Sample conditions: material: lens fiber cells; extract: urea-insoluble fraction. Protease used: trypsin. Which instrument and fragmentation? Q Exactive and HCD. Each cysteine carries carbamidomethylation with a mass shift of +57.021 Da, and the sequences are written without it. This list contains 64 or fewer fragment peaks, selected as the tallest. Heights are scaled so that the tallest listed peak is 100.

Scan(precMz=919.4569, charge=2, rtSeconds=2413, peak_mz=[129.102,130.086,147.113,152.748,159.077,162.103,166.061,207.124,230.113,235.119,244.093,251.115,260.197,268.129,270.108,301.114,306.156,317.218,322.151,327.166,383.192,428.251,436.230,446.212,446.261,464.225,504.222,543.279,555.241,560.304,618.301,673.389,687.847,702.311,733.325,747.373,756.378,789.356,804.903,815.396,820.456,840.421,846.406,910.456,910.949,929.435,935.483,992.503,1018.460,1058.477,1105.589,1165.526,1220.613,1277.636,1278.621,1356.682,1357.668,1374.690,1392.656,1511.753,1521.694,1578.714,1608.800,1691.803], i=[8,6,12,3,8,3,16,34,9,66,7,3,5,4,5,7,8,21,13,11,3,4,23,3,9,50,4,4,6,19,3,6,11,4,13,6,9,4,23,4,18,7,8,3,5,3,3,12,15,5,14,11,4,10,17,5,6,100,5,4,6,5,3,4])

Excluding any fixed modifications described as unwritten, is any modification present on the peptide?
None.

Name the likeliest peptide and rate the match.
SAAPHPGDIGDFINEGLK (confident, 99%)

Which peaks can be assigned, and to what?
* 129.102 = y1-H2O
* 130.086 = y1-NH3
* 147.113 = y1
* 159.077 = b2
* 207.124 = internal PH-CO
* 230.113 = b3
* 235.119 = internal PH
* 244.093 = internal NE
* 260.197 = y2
* 270.108 = internal PGD
* 301.114 = internal NEG
* 306.156 = internal APH
* 317.218 = y3
* 327.166 = b4
* 383.192 = internal PGDI
* 428.251 = y4-H2O
* 436.230 = a5
* 446.212 = b5-H2O
* 446.261 = y4
* 464.225 = b5
* 504.222 = internal PHPGD
* 543.279 = y5-NH3
* 555.241 = internal PGDIGD
* 560.304 = y5
* 618.301 = b7
* 673.389 = y6
* 687.847 = y13 2+
* 733.325 = b8
* 747.373 = y14-H2O 2+
* 756.378 = y14 2+
* 804.903 = y15 2+
* 820.456 = y7
* 840.421 = y16 2+
* 846.406 = b9
* 910.456 = precursor-H2O 2+
* 910.949 = precursor-NH3 2+
* 935.483 = y8
* 992.503 = y9
* 1018.460 = b11
* 1105.589 = y10
* 1165.526 = b12
* 1220.613 = y11
* 1277.636 = y12
* 1278.621 = b13
* 1356.682 = y13-H2O
* 1357.668 = y13-NH3
* 1374.690 = y13
* 1392.656 = b14
* 1511.753 = y14
* 1521.694 = b15
* 1578.714 = b16
* 1608.800 = y15
* 1691.803 = b17

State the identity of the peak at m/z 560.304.
At m/z 560.304: y5, corresponding to the last 5 residues (NEGLK), charge 1+.

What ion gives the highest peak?
m/z 1374.690, ion y13, the last 13 residues (PGDIGDFINEGLK), charge 1+.

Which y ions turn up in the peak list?
y1, y2, y3, y4, y5, y6, y7, y8, y9, y10, y11, y12, y13, y14, y15 and y16.